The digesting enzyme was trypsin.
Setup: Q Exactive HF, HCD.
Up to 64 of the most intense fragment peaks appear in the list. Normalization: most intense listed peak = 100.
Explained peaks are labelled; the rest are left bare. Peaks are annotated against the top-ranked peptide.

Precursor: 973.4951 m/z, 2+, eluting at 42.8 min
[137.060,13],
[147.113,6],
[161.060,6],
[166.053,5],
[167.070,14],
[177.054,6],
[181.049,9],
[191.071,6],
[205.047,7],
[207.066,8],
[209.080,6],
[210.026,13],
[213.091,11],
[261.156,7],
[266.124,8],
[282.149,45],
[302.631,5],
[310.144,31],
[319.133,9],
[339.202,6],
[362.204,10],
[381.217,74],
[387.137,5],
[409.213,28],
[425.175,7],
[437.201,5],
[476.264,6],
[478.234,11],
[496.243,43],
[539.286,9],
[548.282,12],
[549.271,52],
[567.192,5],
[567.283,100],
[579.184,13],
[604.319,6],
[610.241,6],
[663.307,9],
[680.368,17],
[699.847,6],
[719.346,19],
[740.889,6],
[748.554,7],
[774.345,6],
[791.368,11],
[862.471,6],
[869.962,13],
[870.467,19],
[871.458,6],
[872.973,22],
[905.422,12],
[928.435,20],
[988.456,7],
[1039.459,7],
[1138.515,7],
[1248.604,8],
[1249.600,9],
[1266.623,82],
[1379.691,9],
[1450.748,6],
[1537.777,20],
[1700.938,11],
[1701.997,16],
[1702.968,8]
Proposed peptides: no confident match
Neutral mass: 1944.976 Da